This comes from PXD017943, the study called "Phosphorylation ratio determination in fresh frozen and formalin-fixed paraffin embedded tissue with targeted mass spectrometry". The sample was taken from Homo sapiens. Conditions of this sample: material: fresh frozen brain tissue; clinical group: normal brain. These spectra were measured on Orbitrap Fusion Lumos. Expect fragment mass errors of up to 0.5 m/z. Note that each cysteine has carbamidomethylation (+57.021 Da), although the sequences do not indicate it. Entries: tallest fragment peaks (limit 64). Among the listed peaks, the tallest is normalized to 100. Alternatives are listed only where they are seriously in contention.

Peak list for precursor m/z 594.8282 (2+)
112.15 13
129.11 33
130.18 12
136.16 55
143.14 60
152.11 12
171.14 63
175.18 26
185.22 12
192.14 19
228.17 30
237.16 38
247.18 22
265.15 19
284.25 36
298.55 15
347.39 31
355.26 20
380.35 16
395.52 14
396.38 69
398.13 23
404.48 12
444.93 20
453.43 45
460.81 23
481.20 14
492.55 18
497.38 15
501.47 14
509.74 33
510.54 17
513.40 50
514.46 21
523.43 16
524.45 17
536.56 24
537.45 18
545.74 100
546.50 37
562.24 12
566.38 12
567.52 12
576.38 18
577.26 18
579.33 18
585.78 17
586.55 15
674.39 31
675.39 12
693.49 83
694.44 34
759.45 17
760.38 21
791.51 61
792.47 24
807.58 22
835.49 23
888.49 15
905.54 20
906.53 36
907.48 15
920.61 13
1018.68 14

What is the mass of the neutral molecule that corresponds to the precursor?
M = (m/z − 1.00728) × 2 = 1187.642 Da.

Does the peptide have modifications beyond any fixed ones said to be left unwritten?
Yes. The peptide carries the following: phosphorylation on T6.

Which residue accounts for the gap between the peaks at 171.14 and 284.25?
The distance between the peaks is 113.11, which fits the residue mass of leucine or isoleucine (L/I), 113.08.

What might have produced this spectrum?
AVLNPT[Phospho]PIKR (firm, 99%)

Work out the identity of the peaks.
143.14: a2, 171.14: b2, 175.18: y1, 284.25: b3, 347.39: y6-H3PO4^2+, 380.35: b4-H2O, 396.38: y6^2+, 404.48: y7-H3PO4^2+, 453.43: y7^2+, 460.81: y8-H3PO4^2+, 509.74: y8^2+, 513.40: y4, 514.46: y4 M+1, 545.74: p-H3PO4^2+, 585.78: p-H2O^2+, 693.49: y6-H3PO4, 694.44: y5, 791.51: y6, 792.47: y6 M+1, 807.58: y7-H3PO4, 888.49: y7-NH3, 905.54: y7, 920.61: y8-H3PO4, 1018.68: y8

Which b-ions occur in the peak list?
b2 and b3.